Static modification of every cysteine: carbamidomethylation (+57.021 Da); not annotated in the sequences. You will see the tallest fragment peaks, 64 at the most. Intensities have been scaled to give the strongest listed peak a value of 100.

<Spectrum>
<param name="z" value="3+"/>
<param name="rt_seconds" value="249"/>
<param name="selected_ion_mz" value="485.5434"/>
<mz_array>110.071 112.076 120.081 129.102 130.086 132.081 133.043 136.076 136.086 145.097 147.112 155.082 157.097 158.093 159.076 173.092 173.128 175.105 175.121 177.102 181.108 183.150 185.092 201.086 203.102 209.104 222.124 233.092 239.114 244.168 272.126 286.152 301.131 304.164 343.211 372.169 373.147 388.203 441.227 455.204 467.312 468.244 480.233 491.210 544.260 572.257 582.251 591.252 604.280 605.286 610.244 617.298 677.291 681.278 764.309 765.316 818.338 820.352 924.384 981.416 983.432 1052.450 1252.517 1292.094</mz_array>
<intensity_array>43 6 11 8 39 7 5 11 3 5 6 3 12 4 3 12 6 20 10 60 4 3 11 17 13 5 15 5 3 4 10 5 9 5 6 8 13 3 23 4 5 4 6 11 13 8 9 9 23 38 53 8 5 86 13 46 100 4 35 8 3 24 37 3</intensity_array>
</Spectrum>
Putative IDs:
- TTAEAYHAGMCSR (confidence 0.99)
Modifications: only the fixed ones | Elemental formula: C58H91N19O21S2 | Precursor error: +0.4 ppm | Bonds covered: 9 of 12
Labelled peaks:
- Imm-H, 110.071
- Imm-C(cam), 133.043
- Imm-Y, 136.076
- internal-TA-28, 145.097
- internal-TA-18, 155.082
- y1-17, 158.093
- internal-TA, 173.092
- a2, 175.105
- y1, 175.121
- internal-HA-28, 181.108
- b2-18, 185.092
- internal-AE, 201.086
- b2, 203.102
- internal-HA, 209.104
- internal-AEA, 272.126
- internal-YH, 301.131
- internal-AYH, 372.169
- y8(2+), 491.210
- y10-18(2+), 582.251
- y10(2+), 591.252
- y5, 610.244
- y12(2+), 677.291
- y6, 681.278
- y7, 818.338
- y8, 981.416
- y9, 1052.450
- y11, 1252.517

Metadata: The protease used was trypsin. Source instrument: Orbitrap Fusion Lumos.